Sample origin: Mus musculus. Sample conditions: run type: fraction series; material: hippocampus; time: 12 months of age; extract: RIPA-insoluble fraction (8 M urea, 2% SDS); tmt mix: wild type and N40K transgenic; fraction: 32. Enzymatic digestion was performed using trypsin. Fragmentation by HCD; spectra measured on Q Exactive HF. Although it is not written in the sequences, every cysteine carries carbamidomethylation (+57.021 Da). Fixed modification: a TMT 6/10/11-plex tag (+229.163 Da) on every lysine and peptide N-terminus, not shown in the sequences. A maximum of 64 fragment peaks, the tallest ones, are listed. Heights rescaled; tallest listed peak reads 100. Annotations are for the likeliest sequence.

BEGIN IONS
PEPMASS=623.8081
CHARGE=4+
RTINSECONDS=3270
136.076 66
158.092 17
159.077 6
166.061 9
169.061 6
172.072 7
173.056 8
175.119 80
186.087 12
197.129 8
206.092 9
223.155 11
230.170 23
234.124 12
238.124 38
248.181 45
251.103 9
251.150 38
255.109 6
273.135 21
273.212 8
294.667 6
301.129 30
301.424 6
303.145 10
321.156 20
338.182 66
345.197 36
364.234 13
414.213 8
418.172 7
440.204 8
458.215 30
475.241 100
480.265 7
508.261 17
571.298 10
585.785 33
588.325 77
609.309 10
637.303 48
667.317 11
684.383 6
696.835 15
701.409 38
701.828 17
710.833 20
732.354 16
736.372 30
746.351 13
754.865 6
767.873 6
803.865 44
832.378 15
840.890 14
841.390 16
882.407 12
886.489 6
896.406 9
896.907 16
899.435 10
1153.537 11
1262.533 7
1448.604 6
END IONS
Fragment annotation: 175.12: y1+ +R, 338.18: y2+ +Y, 475.24: y3+ +H, 238.12: y3++, 588.33: y4+ +L, 294.67: y4++, 701.41: y5+ +L, 886.49: y7+ +GQ, 345.20: b1+ +D, 508.26: b2+ +Y, 637.30: b3+ +E, 736.37: b4+ +V, 899.44: b5+ +Y, 585.79: b7++ +RD, 667.32: b8++ +Y, 710.83: b9++ +S, 746.35: b10++ +A, 803.87: b11++ +D, 832.38: b12++ +G, 896.41: b13++ +Q, 158.09: y1-NH3+, 321.16: y2-NH3+, 458.22: y3-NH3+, 571.30: y4-NH3+, 684.38: y5-NH3+, 1153.54: b7-NH3+, 701.83: b9-H2O++, 480.27: a2+, 609.31: a3+, 159.08: internal-SA, 173.06: internal-DG, 186.09: internal-GQ, 223.16: internal-LH-CO, 251.10: internal-YS, 251.15: internal-LH, 273.14: internal-HY-CO, 301.13: internal-HY, 364.23: internal-LLH, 414.21: internal-LHY, 136.08: imm. Y, 230.17: tag ion, 896.91: b13++ 13C
ID: DYEVYRDYSADGQLLHYR (very high, 99%)
Modified residues: only the fixed ones | Precursor mass error: +2.5 ppm | Cleavages seen: 16 of 17 | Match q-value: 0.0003 | Organism: Mus musculus